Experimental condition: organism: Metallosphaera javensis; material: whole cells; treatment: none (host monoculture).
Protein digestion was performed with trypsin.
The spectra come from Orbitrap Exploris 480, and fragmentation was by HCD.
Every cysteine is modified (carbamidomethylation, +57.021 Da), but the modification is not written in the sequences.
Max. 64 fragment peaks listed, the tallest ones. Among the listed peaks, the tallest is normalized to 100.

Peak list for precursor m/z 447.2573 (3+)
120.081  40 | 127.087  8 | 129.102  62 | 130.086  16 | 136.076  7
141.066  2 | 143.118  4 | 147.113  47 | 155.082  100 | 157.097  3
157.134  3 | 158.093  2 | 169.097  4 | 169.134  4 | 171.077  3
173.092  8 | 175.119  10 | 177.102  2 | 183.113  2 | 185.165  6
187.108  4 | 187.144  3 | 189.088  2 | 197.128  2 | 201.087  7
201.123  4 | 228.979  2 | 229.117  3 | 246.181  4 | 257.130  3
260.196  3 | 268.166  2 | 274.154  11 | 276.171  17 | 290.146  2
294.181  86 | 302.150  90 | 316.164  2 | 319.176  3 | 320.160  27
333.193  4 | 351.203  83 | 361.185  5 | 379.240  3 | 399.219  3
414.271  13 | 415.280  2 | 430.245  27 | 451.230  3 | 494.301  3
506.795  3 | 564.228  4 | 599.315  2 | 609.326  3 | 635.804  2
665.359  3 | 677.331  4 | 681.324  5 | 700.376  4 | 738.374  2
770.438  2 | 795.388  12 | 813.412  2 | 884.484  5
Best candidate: IDVKNLQDPAVK
Match probability: 90%
Modified residues: none
Molecular formula: C59H102N16O19
Precursor error: -0.5 ppm
Explained intensity: 20%
Cleavages seen: 7 of 11
Measured neutral mass: 1338.750 Da
Order taken from the database: I1-D2, L6-D8, P9-A10
Ions assigned:
y1-H2O: 129.102
y1-NH3: 130.086
y1: 147.113
a2: 201.123
b2: 229.117
y2: 246.181
y4: 414.271
y9²⁺: 506.795
y7: 770.438
y8: 884.484